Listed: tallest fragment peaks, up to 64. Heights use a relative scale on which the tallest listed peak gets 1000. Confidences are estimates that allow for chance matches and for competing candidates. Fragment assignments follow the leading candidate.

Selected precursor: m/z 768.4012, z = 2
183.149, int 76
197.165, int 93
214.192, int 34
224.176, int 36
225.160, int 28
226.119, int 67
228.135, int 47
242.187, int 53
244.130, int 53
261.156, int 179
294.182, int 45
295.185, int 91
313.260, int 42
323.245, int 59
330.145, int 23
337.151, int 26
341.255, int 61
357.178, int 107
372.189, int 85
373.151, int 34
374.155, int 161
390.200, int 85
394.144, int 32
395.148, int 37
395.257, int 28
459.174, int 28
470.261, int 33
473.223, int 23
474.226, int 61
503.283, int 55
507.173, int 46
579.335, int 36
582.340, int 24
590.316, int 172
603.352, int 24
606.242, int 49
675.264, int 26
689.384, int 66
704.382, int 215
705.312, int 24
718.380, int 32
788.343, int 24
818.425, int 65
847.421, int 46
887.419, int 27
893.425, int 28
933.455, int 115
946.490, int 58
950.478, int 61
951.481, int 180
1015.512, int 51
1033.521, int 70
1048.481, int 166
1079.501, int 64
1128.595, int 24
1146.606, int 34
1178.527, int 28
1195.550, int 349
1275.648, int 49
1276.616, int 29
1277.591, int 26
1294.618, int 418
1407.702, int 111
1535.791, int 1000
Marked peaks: 261.156 [y2 +NK] | 390.200 [y3 +E] | 503.283 [y4 +I] | 590.316 [y5 +S] | 689.384 [y6 +V] | 818.425 [y7 +E] | 933.455 [y8 +D] | 1048.481 [y9 +D] | 1195.550 [y10 +F] | 1294.618 [y11 +V] | 1407.702 [y12 +I] | 242.187 [b2 +KI] | 341.255 [b3 +V] | 603.352 [b5 +FD] | 718.380 [b6 +D] | 847.421 [b7 +E] | 946.490 [b8 +V] | 1033.521 [b9 +S] | 1146.606 [b10 +I] | 1275.648 [b11 +E] | 244.130 [y2-NH3] | 372.189 [y3-H2O] | 1178.527 [y10-NH3] | 1276.616 [y11-H2O] | 1277.591 [y11-NH3] | 224.176 [b2-H2O] | 225.160 [b2-NH3] | 323.245 [b3-H2O] | 1015.512 [b9-H2O] | 1128.595 [b10-H2O] | 214.192 [a2] | 313.260 [a3] | 1535.791 [p] | 357.178 [internal-IEN] | 459.174 [internal-DDEV] | 507.173 [internal-FDDE]
Peptide call: KIVFDDEVSIENK
Assignment confidence: 99%
Molecular formula: C68H110N16O24 | Mass error: -0.0 ppm | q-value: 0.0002 | Organism: Saccharomyces cerevisiae | Measured neutral mass: 1534.788 Da | Order not fixed by the main ion series: N12-K13

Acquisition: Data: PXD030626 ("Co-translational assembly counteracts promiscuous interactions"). Source organism: Saccharomyces cerevisiae. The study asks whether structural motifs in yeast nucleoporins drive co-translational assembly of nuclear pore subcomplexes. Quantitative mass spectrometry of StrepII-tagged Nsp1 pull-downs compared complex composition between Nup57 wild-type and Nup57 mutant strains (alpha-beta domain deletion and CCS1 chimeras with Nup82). Sample conditions: material: affinity pull-down eluate. Protein digestion was performed with trypsin. MS used: Orbitrap Fusion Lumos. Fragment peaks have been charge-reduced to 1+ wherever their charge could be determined.